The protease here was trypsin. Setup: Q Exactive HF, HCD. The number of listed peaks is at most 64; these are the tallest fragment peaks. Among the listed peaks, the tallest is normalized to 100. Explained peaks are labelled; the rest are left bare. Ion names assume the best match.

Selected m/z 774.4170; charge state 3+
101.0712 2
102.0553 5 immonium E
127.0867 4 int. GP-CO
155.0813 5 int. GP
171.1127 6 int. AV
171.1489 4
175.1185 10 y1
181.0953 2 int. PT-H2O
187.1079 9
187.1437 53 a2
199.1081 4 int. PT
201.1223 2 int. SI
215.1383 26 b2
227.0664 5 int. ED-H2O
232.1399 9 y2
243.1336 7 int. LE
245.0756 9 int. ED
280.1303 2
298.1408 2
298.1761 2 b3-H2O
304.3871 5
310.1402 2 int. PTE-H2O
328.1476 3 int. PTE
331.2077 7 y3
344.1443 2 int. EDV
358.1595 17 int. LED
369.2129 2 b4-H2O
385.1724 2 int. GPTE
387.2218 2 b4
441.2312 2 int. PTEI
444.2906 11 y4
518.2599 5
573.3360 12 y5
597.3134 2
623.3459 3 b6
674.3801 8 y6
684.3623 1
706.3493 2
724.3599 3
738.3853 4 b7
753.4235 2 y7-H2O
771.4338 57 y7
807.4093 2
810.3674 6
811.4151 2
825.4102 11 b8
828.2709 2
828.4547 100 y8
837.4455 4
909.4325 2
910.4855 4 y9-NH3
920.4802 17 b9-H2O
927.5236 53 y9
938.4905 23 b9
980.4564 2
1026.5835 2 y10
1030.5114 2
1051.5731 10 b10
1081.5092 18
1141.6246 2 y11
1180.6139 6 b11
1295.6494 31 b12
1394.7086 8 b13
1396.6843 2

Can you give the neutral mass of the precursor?
2320.229 Da, i.e. (m/z − 1.00728) × 3.

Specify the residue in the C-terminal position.
R = arginine.

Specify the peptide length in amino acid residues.
It has 22 residues.

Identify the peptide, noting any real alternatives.
TLTAVHDSILEDVVGPTEIVGR
Match probability: 99%
Competing matches: none found